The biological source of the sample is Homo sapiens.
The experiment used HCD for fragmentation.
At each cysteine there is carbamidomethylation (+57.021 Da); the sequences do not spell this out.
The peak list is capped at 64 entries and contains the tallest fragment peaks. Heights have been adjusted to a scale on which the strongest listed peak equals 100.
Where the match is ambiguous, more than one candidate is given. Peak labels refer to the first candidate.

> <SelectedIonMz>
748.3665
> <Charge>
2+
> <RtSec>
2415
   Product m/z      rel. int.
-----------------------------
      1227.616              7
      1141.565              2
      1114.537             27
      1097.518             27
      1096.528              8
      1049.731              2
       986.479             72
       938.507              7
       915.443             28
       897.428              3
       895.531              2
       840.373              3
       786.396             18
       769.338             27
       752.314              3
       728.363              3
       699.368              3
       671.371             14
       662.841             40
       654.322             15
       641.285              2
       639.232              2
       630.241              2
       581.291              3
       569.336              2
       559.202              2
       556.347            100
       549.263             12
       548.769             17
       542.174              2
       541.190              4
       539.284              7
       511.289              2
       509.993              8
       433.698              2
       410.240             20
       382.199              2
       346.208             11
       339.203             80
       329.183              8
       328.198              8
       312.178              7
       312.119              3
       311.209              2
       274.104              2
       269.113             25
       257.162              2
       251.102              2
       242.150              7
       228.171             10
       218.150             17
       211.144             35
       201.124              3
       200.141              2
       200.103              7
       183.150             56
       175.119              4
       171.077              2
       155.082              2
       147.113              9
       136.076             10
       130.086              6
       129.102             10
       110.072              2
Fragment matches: 129.102 -> y1-H2O; 130.086 -> y1-NH3; 147.113 -> y1; 183.150 -> internal PL-CO; 200.103 -> internal QA; 200.141 -> y2-H2O; 201.124 -> y2-NH3; 211.144 -> internal PL; 218.150 -> y2; 242.150 -> internal LQ; 251.102 -> b2-H2O; 269.113 -> b2; 328.198 -> y3-H2O; 329.183 -> y3-NH3; 339.203 -> internal PLQ; 346.208 -> y3; 382.199 -> b3; 410.240 -> internal PLQA; 539.284 -> internal PLQAE; 548.769 -> y10-H2O²⁺; 549.263 -> y10-NH3²⁺; 556.347 -> y5; 581.291 -> b5; 654.322 -> y12-NH3²⁺; 662.841 -> y12²⁺; 671.371 -> y6; 786.396 -> y7; 897.428 -> y8-H2O; 915.443 -> y8; 986.479 -> y9; 1096.528 -> y10-H2O; 1097.518 -> y10-NH3; 1114.537 -> y10; 1227.616 -> y11
Leading candidate: [Acetyl]-EPLQAEDDPLQAK
Certainty: 99%
Not ruled out: none
Formula: C64H102N16O25 | Precursor mass error: -1.2 ppm | Bonds covered: 11 of 12 | Neutral mass: 1494.718 Da | Order not fixed by the main ion series: P9-L10